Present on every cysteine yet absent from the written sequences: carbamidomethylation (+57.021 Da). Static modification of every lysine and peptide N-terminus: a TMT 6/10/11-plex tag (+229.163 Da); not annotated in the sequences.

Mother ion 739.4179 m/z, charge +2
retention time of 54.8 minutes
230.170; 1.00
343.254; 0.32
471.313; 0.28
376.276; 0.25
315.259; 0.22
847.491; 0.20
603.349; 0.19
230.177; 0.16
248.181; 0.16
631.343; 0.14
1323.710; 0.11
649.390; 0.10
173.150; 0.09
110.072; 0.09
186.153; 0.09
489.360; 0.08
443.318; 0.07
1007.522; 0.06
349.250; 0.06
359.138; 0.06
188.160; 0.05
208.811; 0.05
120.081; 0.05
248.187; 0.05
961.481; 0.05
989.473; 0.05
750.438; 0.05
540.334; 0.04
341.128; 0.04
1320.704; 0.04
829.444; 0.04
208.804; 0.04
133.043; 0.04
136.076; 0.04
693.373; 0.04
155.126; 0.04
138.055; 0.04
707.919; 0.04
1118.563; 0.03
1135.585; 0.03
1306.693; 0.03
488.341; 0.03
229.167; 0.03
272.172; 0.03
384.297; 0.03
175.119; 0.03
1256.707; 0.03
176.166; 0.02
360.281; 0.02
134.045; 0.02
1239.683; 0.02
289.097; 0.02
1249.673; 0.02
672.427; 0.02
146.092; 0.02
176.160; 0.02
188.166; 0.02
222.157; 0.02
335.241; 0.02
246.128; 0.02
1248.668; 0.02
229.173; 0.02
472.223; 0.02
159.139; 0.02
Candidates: {"LQCPTCIK": "confident"}
Modifications: only the fixed ones
Calculated monoisotopic mass: 1476.8198 Da
Error: +1.0 ppm
Explained intensity: 65%
Cleavages seen: 7 of 7
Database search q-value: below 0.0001
Protein's organism: Homo sapiens
Neutral mass: 1476.821 Da
Order taken from the database: none
Explained peaks:
133.043 imm C(cam)
230.170 intact tag
289.097 int(QC)
315.259 a1
341.128 int(CPT-H2O)
343.254 b1
359.138 int(CPT)
376.276 y1
443.318 a2
471.313 b2
472.223 int(PTCI)
489.360 y2
603.349 a3
631.343 b3
649.390 y3
750.438 y4
829.444 b5
847.491 y5
961.481 a6
989.473 b6
1007.522 y6
1118.563 y7-NH3
1135.585 y7

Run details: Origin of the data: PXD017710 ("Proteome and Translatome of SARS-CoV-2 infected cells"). This sample is of Homo sapiens origin. Experimental condition: run type: fraction series; material: cells; fraction: 6. For digestion, trypsin was used. Mass spectrometer: Q Exactive HF. Fragmentation method: HCD.